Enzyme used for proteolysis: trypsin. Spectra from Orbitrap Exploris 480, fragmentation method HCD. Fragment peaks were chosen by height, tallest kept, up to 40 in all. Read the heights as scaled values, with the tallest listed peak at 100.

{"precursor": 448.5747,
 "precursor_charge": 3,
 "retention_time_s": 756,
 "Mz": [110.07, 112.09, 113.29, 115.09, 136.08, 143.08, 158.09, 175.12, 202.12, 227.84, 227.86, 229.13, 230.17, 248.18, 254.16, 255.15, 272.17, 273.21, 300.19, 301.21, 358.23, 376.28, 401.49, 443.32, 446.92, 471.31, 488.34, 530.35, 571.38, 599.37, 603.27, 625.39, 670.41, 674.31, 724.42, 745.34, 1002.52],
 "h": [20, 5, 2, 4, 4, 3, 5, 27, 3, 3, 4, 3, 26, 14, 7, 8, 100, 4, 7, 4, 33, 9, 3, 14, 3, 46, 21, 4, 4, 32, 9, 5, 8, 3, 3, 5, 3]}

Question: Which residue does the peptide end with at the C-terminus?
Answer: It is arginine (R).

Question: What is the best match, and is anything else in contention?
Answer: (tmt)-AGLQAASEDPR
Confidence: secure, 99%

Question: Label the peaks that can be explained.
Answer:
175.12  y1
272.17  y2
603.27  y5
674.31  y6
745.34  y7
301.21  b1
358.23  b2
471.31  b3
599.37  b4
670.41  b5
158.09  y1-NH3
254.16  y2-H2O
255.15  y2-NH3
724.42  b6-NH3
273.21  a1
443.32  a3
571.38  a4
115.09  int(AA-CO)
143.08  int(AA)
112.09  imm(R-NH3)
230.17  intact tag

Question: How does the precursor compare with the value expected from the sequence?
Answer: The computed m/z is 448.5754; the error is therefore -1.6 ppm.

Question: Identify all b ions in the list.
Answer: b1, b2, b3, b4 and b5.